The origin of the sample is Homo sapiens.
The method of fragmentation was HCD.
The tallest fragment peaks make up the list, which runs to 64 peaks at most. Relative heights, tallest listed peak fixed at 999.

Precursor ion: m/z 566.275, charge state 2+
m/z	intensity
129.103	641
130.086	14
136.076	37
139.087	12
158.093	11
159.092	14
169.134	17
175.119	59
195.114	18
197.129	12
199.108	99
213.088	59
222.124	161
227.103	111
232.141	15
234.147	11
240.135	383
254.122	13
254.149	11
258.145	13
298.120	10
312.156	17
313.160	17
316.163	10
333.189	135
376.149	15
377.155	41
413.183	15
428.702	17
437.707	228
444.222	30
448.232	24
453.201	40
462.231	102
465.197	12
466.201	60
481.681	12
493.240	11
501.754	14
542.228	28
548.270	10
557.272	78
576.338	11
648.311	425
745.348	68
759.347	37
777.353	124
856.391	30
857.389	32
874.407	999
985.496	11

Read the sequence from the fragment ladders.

Neutral precursor mass: 1130.535 Da, from m/z 566.275 at charge 2+.

y fragments, read from the C-terminus, starting with one water and one proton (19.018):
y1 175.119: +156.101 = R
y2 232.141: +57.022 = G
y3 333.189: +101.048 = T
y4 462.231: +129.042 = E
y5 648.311: +186.080 = W
y6 777.353: +129.042 = E
y7 874.407: +97.054 = P
MH+ minus the last y ion: 257.14 = possibly A + W, or E + K, or R + T

Reading, N- to C-terminus: <257.14>PEWETGR (unresolved stretches are given as masses).

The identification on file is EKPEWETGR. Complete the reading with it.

EK weighs 257.138, for the gap of 257.14.
Total: 1130.536 Da calculated, 1130.535 Da from the precursor.

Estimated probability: 99%
Peak identities:
| m/z | ion |
|---|---|
| 175.119 | y1 +R |
| 232.141 | y2 +G |
| 333.189 | y3 +T |
| 462.231 | y4 +E |
| 648.311 | y5 +W |
| 777.353 | y6 +E |
| 874.407 | y7 +P |
| 437.707 | y7++ |
| 501.754 | y8++ +K |
| 258.145 | b2 +EK |
| 158.093 | y1-NH3 |
| 316.163 | y3-NH3 |
| 444.222 | y4-H2O |
| 759.347 | y6-H2O |
| 856.391 | y7-H2O |
| 428.702 | y7-H2O++ |
| 493.240 | y8-NH3++ |
| 240.135 | b2-H2O |
| 557.272 | prec-H2O++ |
| 199.108 | PE-CO internal |
| 227.103 | PE internal |
| 413.183 | PEW internal |
| 542.228 | PEWE internal |
| 159.092 | Imm-W |
| 857.389 | y7-H2O isotope |